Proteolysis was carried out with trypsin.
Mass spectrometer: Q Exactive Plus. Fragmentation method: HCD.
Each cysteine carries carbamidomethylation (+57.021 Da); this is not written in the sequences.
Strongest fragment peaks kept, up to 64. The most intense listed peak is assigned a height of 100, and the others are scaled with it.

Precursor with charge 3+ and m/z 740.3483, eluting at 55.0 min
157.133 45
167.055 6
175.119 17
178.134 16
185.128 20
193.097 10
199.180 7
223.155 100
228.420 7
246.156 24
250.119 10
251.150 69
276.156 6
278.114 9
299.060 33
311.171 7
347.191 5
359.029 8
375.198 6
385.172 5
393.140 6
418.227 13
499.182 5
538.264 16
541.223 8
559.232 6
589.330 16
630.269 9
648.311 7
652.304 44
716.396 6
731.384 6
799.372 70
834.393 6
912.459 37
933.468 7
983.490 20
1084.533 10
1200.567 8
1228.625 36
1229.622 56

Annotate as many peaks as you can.
a2+ at 157.133; y1+ at 175.119; b2+ at 185.128; y2+ at 246.156; NY-CO internal at 250.119; NY internal at 278.114; b4-H2O+ at 311.171; y3+ at 375.198; NYD internal at 393.140; y4+ at 538.264; b6-H2O+ at 541.223; b6+ at 559.232; b7+ at 630.269; y5+ at 652.304; y6+ at 799.372; y7+ at 912.459; y8+ at 983.490; y9+ at 1084.533

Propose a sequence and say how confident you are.
ALSGDDAINYDTALFNYEAR, secure
Likely co-fragmented peptide: HITTFYGQLAAEK, charge 2, m/z 739.89; its peaks: b2+ at 251.150; y2+ at 276.156; y3+ at 347.191; y4+ at 418.227; y7+ at 716.396; y11+ at 1228.625